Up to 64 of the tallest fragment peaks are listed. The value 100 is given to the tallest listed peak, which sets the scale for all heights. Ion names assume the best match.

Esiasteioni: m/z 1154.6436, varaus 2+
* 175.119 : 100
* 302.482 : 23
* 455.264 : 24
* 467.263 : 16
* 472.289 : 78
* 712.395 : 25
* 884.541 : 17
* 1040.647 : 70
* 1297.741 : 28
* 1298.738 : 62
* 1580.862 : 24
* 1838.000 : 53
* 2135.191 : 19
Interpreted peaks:
y(1): 175.12
y(4): 472.29
y(7): 884.54
y(8): 1040.65
y(11): 1297.74
b(7): 712.40
y(4)-NH3: 455.26
b(5)-H2O: 467.26
Interpretation: AIQTANIALDAADRLWIPVTR
Estimated probability: 0.90
Theoretical neutral mass: 2307.2699 Da | Precursor mass error: +1.2 ppm | Explained intensity: 66% | Cleavages seen: 6 of 20 | Residues the ladder does not order: A1-I7, A8-D10, A11-D13, L15-I17, P18-T20

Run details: The biological source of the sample is Microbacterium sp. Sample conditions: strain: HG3. The protease used was trypsin. MS instrument: Q Exactive HF.